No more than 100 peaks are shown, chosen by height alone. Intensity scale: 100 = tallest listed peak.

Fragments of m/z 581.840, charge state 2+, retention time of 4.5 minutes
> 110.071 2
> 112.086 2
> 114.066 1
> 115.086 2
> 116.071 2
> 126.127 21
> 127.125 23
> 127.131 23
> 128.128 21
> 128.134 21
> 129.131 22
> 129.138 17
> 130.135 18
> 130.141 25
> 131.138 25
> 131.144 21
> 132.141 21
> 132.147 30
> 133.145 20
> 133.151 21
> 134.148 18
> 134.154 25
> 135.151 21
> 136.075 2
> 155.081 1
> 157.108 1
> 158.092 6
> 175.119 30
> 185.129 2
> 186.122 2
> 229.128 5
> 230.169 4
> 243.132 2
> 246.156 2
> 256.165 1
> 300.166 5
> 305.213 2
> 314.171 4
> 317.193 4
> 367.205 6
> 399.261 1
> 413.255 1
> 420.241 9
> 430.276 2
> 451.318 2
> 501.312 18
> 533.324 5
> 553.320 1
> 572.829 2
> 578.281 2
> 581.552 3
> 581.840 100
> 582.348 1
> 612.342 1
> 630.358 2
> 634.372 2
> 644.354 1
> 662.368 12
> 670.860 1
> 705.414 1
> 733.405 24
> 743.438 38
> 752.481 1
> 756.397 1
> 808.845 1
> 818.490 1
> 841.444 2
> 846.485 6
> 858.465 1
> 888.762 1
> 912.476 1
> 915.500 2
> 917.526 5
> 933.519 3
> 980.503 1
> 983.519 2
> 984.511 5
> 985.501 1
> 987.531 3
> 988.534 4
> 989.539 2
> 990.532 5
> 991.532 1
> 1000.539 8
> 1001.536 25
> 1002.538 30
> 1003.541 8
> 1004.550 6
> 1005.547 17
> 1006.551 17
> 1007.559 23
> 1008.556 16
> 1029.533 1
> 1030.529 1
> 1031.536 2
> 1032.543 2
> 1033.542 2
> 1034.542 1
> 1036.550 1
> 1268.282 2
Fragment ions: y1 (175.12), y2 (246.16), y3 (317.19), y4 (430.28), y5 (501.31), y6 (630.36), y7 (743.44), b1 (420.24), b2 (533.32), b3 (662.37), b4 (733.41), b5 (846.49), b6 (917.53), y1-H2O (157.11), y1-NH3 (158.09), y2-NH3 (229.13), y3-NH3 (300.17), y4-NH3 (413.26), y6-H2O (612.34), b3-H2O (644.35), a3 (634.37), a4 (705.41), a5 (818.49), prec-H2O++ (572.83), prec++ (581.84), internal-AI (185.13), internal-LE (243.13), internal-AIA (256.17), internal-LEA (314.17), immonium R-NH3 (112.09), intact tag (305.21), reporter (126.13), reporter (127.13), reporter (127.13), reporter (128.13), reporter (128.13), reporter (129.13), reporter (129.14), reporter (130.14), reporter (130.14), reporter (131.14), reporter (131.14), reporter (132.14), reporter (132.15), reporter (133.15), reporter (133.15), reporter (134.15), reporter (134.15), reporter (135.15)
Peptide call: (tmtpro)-DLEAIAAR [99%]
Modified residues: a TMTpro tag on the N-terminus
Molecular formula: C44[13C]7H88N12[15N]2O16
Explained intensity: 75%
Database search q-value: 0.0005
Organism: Homo sapiens
Neutral mass: 1161.665 Da

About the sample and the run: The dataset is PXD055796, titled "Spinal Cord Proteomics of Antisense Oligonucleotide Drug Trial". The sample is from Homo sapiens. Recorded for this sample: run type: fraction series; material: spinal cord tissue; extract: high-pH reversed-phase peptide fraction; fraction: 60. Protease for the digest: trypsin. Fragmentation was carried out by HCD, with Orbitrap Astral as the instrument.